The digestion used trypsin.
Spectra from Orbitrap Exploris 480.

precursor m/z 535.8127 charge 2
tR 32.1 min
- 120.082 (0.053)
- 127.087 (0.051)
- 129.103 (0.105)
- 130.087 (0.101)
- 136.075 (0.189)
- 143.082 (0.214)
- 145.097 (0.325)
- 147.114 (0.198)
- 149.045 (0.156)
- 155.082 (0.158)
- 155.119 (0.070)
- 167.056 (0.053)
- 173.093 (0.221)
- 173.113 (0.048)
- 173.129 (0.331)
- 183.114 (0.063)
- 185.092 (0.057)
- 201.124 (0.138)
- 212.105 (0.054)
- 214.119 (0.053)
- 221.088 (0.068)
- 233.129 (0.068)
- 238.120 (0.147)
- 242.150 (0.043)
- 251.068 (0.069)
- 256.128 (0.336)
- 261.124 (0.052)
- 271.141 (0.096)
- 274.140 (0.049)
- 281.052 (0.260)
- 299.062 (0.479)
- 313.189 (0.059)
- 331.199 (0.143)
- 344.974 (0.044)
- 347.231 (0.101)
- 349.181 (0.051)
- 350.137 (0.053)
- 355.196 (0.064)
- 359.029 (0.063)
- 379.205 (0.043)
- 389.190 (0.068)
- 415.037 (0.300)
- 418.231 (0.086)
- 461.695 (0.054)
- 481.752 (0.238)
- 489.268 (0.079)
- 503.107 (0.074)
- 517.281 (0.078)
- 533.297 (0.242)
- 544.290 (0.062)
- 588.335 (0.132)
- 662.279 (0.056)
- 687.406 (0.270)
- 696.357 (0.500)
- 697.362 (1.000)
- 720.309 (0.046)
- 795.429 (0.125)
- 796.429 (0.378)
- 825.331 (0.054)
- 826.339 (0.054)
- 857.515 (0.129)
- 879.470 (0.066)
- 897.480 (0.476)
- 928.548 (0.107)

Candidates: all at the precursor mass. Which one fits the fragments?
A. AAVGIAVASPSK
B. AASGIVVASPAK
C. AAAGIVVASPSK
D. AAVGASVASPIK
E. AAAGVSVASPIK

C, i.e. AAAGIVVASPSK.

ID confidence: near certain, 99%
Peak identities: 129.103 -> y1-H2O; 130.087 -> y1-NH3; 143.082 -> b2; 147.114 -> y1; 214.119 -> b3; 271.141 -> b4; 313.189 -> y3-H2O; 331.199 -> y3; 418.231 -> y4; 489.268 -> y5; 588.335 -> y6; 687.406 -> y7; 857.515 -> y9; 928.548 -> y10